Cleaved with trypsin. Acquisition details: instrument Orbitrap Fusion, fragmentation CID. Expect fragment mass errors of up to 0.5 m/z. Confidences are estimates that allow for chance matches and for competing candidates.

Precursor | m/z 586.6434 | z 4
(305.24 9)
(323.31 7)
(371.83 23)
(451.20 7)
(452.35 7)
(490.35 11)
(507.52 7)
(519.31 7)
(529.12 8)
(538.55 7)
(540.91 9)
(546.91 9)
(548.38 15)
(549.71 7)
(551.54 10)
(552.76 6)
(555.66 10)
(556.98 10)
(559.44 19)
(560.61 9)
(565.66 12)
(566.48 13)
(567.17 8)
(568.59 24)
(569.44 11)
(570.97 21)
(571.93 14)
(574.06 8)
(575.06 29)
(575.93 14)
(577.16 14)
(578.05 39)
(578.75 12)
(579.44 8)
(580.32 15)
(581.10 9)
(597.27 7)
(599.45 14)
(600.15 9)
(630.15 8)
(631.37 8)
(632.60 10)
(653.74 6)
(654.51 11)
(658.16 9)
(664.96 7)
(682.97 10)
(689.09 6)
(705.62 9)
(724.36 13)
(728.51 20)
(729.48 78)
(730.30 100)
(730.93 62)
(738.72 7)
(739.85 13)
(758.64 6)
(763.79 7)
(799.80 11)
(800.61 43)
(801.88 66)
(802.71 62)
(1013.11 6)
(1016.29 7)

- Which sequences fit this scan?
  (tmtpro)-K(tmtpro)ELTLLGK(tmtpro)PK(tmtpro)
ID confidence: very high, 99%

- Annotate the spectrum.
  {"548.38": "y2", "739.85": "y8²⁺", "490.35": "b3²⁺", "632.60": "y6²⁺", "540.91": "b4²⁺", "519.31": "y4²⁺", "451.20": "y1"}

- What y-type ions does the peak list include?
  y1, y2, y4, y6 and y8.

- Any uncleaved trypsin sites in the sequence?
  n = 1; after K1.